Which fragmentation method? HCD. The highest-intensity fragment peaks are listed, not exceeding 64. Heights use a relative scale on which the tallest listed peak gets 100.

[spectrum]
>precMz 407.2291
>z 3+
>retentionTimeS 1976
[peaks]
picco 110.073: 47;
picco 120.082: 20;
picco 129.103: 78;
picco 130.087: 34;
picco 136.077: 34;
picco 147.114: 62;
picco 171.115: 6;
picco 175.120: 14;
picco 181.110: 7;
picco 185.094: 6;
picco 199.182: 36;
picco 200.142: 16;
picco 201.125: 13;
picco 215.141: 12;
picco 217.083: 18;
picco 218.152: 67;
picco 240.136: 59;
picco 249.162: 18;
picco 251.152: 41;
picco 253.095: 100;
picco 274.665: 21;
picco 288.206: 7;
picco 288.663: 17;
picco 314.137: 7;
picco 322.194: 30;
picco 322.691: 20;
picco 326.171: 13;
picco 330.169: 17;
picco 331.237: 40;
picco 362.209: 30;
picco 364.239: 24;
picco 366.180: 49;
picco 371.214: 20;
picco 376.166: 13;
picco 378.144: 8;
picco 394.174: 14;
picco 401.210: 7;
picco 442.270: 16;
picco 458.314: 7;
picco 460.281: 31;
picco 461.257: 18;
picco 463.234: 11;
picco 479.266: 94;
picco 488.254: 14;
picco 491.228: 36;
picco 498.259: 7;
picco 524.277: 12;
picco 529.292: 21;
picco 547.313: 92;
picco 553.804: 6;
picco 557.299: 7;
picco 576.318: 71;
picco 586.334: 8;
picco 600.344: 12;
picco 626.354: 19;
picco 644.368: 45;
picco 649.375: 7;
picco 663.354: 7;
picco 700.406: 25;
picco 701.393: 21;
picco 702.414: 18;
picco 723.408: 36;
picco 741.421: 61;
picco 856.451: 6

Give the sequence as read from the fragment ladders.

Neutral precursor mass: 1218.665 Da, from m/z 407.2291 at charge 3+.

y ladder from the C-terminus, baseline water + proton = 19.018:
y1 147.114: +128.096 = K
y2 218.152: +71.038 = A
y3 331.237: +113.085 = L/I
y4 460.281: +129.044 = E
y5 547.313: +87.032 = S
y6 644.368: +97.055 = P
y7 741.421: +97.053 = P
y8 856.451: +115.030 = D
From the last y ion up to MH+: 363.22 = an unread stretch

We read the b series from the N-terminus, starting from a proton (1.007):
b(n) 364.239: +363.232 = an unread stretch
b(n) 479.266: +115.027 = D
b(n) 576.318: +97.052 = P

These singly charged ions give only part of the sequence: <363.232>DPPSELAK. Each L may be isoleucine.

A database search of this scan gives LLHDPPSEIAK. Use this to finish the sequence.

- LLH: calculated 363.227, observed 363.232
Peptide mass: 1218.661 Da (calculated).

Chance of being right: 99%
Peak identities:
- imm(H), 110.073
- y1-H2O, 129.103
- y1-NH3, 130.087
- y1, 147.114
- int PS, 185.094
- a2, 199.182
- y2-H2O, 200.142
- y2-NH3, 201.125
- int SE, 217.083
- y2, 218.152
- b4++, 240.136
- int LH, 251.152
- int HD, 253.095
- b5++, 288.663
- int PSE, 314.137
- y6++, 322.691
- int SEI, 330.169
- y3, 331.237
- y7-H2O++, 362.209
- b3, 364.239
- int LHD, 366.180
- y7++, 371.214
- int SEIA, 401.210
- y4-H2O, 442.270
- y4, 460.281
- b4-H2O, 461.257
- int LHDP, 463.234
- b4, 479.266
- y9-H2O++, 488.254
- int PSEIA, 498.259
- int PPSEI, 524.277
- y5, 547.313
- y10++, 553.804
- b5, 576.318
- y6-H2O, 626.354
- y6, 644.368
- y7-H2O, 723.408
- y7, 741.421
- y8, 856.451